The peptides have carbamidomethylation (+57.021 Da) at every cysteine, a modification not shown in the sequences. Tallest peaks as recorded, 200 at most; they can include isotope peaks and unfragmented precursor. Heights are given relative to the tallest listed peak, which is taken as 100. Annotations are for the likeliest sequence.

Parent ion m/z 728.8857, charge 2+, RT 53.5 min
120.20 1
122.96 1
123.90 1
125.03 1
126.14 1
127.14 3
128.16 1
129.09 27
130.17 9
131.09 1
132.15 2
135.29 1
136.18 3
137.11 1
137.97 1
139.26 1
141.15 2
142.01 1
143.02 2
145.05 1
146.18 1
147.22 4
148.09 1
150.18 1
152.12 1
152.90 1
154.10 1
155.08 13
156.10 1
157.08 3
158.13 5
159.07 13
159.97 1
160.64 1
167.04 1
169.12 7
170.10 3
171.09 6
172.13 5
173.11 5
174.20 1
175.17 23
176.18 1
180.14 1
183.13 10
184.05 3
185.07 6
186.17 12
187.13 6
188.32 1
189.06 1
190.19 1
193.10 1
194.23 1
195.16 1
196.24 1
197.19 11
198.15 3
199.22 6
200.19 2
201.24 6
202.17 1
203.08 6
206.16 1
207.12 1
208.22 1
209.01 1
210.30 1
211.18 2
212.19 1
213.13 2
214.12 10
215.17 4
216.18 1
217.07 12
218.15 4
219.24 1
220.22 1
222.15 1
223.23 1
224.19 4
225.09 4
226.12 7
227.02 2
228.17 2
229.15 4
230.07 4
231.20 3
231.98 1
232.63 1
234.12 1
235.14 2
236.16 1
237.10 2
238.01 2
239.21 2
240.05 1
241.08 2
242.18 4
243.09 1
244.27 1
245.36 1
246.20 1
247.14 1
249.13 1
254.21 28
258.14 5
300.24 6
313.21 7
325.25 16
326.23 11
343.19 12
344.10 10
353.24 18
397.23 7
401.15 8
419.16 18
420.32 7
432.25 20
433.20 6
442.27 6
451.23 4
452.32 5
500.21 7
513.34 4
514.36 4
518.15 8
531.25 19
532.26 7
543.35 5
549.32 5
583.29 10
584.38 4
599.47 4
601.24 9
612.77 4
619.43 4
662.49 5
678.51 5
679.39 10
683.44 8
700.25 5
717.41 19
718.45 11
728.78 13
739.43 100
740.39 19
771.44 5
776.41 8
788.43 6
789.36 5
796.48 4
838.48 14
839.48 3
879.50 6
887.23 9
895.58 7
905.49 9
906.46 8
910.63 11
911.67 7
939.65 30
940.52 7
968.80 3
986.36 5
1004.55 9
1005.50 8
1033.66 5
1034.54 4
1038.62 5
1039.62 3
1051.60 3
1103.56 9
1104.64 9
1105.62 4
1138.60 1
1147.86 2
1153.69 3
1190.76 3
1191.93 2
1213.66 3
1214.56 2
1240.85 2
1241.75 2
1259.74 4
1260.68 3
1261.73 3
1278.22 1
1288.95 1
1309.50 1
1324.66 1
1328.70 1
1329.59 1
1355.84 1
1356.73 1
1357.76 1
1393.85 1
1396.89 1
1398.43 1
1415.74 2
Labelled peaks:
- y1, 175.17
- y3, 343.19
- y4, 442.27
- y7, 739.43
- y8, 838.48
- y9, 939.65
- y10, 1038.62
- y11, 1153.69
- b2, 217.07
- b4, 419.16
- b5, 518.15
- y1-H2O, 157.08
- y1-NH3, 158.13
- y2-NH3, 229.15
- y3-H2O, 325.25
- b4-H2O, 401.15
- b5-H2O, 500.21
- b6-H2O, 601.24
- b7-H2O, 700.25
- b4 M+1, 420.32
- y7 M+1, 740.39
- y8 M+1, 839.48
- y9 M+1, 940.52
- y10 M+1, 1039.62
Best candidate: TDSDVTVPTVVPAR 99%
Calculated mass: 1455.7569 Da | Precursor mass error: -0.1 ppm | Intensity explained: 31% | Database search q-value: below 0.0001 | Protein's organism: Mycolicibacterium smegmatis | Residues the ladder does not order: T1-D2, P8-V10, P12-A13

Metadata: Organism(s): Mycolicibacterium smegmatis. Experimental condition: material: whole cells; medium: Middlebrook 7H9; time: mid-exponential phase (OD600 0.8); genotype: wild type. Enzyme: trypsin. Acquisition was done on Orbitrap Fusion. Expect fragment mass errors of up to 0.5 m/z.